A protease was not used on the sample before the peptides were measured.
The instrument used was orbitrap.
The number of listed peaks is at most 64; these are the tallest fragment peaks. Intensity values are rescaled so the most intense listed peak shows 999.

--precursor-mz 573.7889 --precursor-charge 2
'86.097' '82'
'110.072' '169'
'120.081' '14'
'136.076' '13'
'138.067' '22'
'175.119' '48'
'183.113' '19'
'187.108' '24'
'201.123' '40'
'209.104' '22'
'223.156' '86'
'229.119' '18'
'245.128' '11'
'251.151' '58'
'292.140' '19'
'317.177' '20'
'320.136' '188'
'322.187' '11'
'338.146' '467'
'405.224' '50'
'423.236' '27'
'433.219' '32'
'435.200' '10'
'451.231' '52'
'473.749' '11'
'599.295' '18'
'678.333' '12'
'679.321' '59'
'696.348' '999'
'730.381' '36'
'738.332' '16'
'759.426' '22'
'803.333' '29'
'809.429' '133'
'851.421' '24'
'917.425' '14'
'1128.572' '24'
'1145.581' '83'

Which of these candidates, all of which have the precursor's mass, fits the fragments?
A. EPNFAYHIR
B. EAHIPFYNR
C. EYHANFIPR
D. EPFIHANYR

Answer: B
The number of matched b and y ions is 1 for A, 7 for B, 1 for C and 1 for D.

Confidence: secure
Ions assigned: 175.12 (y1+), 599.30 (y4+), 696.35 (y5+), 809.43 (y6+), 473.75 (y7++), 338.15 (b3+), 451.23 (b4+), 435.20 (y3-NH3+), 679.32 (y5-NH3+), 320.14 (b3-H2O+), 433.22 (b4-H2O+), 423.24 (a4+), 209.10 (int(AH)), 223.16 (int(HI-CO)), 245.13 (int(PF)), 251.15 (int(HI)), 322.19 (int(AHI)), 86.10 (L/I immonium), 110.07 (H immonium), 120.08 (F immonium), 136.08 (Y immonium)